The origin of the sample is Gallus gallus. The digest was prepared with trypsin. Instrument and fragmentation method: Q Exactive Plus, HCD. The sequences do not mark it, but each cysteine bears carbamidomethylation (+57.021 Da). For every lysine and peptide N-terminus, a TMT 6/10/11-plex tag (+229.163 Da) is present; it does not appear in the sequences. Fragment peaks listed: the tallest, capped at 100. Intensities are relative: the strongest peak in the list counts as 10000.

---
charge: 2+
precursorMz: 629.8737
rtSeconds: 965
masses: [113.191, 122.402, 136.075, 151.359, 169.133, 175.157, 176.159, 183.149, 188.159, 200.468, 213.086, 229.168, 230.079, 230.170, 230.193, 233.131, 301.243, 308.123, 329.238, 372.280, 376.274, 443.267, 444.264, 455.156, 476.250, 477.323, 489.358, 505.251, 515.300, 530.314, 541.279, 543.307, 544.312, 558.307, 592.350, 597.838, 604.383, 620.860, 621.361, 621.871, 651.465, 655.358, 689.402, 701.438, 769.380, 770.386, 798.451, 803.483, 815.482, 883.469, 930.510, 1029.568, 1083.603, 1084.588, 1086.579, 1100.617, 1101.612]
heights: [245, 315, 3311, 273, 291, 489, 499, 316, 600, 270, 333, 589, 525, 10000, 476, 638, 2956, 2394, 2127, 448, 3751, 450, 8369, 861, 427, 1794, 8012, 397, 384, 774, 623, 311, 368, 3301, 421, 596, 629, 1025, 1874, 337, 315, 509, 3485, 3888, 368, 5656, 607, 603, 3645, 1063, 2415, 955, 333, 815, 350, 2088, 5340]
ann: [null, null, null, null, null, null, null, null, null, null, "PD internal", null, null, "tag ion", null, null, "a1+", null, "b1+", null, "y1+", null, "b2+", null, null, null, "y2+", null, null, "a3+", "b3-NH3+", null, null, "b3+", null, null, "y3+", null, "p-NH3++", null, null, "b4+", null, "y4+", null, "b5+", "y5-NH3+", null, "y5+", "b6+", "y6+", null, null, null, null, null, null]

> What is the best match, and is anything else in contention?
VDNPDIK
Estimated probability: 0.99